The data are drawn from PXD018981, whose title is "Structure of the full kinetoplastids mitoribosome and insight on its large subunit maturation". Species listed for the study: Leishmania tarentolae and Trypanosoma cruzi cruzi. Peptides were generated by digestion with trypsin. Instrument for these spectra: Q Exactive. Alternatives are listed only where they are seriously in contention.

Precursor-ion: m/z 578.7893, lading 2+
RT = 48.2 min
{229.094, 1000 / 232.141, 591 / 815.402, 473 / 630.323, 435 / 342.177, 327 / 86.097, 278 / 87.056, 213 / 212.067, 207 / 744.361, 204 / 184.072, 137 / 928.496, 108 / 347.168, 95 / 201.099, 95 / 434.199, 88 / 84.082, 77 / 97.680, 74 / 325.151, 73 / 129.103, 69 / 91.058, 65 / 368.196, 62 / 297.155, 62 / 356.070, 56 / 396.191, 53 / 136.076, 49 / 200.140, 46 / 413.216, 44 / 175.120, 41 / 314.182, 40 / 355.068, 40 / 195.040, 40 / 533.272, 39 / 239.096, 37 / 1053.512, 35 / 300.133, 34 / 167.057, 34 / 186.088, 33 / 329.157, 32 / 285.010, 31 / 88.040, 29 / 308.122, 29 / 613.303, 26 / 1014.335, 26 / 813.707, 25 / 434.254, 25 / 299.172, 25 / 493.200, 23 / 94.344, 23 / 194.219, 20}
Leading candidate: NNIANPVSN(+0.98)GR
P(correct): 99%
Alternatives: nothing close
Mods: deamidation on N9 | Formula: C46H77N17O18 | Calculated monoisotopic mass: 1155.5632 Da | Mass error: +0.7 ppm | Backbone bonds with an ion: 9 of 10 | Observed mass: 1155.564 Da | Order not shown by the fragments: none
Identified fragments: 175.120 is y1, 232.141 is y2, 347.168 is y3, 434.199 is y4, 533.272 is y5, 630.323 is y6, 744.361 is y7, 815.402 is y8, 928.496 is y9, 229.094 is b2, 342.177 is b3, 413.216 is b4, 329.157 is y3-H2O, 613.303 is y6-NH3, 212.067 is b2-NH3, 325.151 is b3-NH3, 396.191 is b4-NH3, 87.056 is a1, 201.099 is a2, 314.182 is a3, 186.088 is AN internal, 299.172 is NIA internal, 86.097 is imm(L/I)